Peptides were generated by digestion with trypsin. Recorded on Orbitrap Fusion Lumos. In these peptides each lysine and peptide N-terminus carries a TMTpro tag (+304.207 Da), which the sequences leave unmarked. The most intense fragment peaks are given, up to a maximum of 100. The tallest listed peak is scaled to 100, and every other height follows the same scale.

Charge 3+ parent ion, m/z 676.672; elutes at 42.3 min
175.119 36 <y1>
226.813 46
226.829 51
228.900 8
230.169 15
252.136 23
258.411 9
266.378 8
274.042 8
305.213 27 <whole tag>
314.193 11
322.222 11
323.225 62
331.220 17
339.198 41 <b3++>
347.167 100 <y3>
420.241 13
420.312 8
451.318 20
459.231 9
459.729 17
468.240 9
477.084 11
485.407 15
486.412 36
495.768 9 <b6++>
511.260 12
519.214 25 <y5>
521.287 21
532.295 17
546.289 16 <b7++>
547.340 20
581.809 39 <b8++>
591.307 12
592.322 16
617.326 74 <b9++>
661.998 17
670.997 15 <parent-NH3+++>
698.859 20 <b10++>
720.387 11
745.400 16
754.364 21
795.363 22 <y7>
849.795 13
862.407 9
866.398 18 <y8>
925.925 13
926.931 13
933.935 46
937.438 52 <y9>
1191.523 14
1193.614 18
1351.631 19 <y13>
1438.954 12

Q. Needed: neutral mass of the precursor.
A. A neutral mass of 2026.994 Da follows from (m/z − 1.00728) × 3.

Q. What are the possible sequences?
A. RTDAQNTAAYIGN[+0.9840]GDR (99%)

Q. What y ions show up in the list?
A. y1, y3, y5, y7, y8, y9 and y13.